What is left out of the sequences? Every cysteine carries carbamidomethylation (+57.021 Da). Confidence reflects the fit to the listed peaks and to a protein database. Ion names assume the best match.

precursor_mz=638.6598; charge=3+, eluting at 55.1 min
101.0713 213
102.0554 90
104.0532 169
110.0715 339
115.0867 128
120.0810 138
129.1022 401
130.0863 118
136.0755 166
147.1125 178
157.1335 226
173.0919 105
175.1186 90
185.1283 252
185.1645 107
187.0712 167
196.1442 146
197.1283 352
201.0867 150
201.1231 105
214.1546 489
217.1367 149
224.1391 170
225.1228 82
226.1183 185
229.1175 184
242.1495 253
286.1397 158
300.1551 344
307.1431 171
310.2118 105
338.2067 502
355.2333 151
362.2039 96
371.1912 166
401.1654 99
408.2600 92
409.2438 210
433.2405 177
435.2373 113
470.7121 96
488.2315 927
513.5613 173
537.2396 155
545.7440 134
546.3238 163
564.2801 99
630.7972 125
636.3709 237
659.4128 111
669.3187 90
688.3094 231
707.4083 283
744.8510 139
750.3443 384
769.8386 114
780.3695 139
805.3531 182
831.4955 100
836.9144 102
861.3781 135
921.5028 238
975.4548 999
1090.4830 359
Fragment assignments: 147.1125 [y1]; 307.1431 [y2]; 435.2373 [y3]; 564.2801 [y4]; 750.3443 [y6]; 975.4548 [y8]; 488.2315 [y8²⁺]; 1090.4830 [y9]; 545.7440 [y9²⁺]; 630.7972 [y11²⁺]; 688.3094 [y12²⁺]; 744.8510 [y13²⁺]; 780.3695 [y14²⁺]; 836.9144 [y15²⁺]; 242.1495 [b2]; 355.2333 [b3]; 129.1022 [y1-H2O]; 130.0863 [y1-NH3]; 861.3781 [y7-NH3]; 224.1391 [b2-H2O]; 225.1228 [b2-NH3]; 338.2067 [b3-NH3]; 408.2600 [b4-H2O]; 409.2438 [b4-NH3]; 636.3709 [b6-H2O]; 707.4083 [b7-H2O]; 921.5028 [b9-H2O]; 101.0713 [a1]; 214.1546 [a2]; 157.1335 [int(LA-CO)]; 185.1283 [int(LA)]; 187.0712 [int(DA)]; 201.1231 [int(LD-CO)]; 226.1183 [int(PQ)]; 229.1175 [int(LD)]; 286.1397 [int(DAV)]; 300.1551 [int(ALD)]; 371.1912 [int(ALDA)]; 401.1654 [int(DAVD)]; 669.3187 [int(PQGEEK)]; 102.0554 [imm. E]
Best candidate: QLLALDAVDPQGEEKCK [99%]
Modifications: only the fixed ones; Precursor mass error: +0.6 ppm; Cleavages seen: 12 of 16; Organism: Homo sapiens

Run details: The biological material was derived from Homo sapiens. Experimental condition: material: ejaculated spermatozoa. Digestion enzyme: trypsin. The data were collected using HCD fragmentation.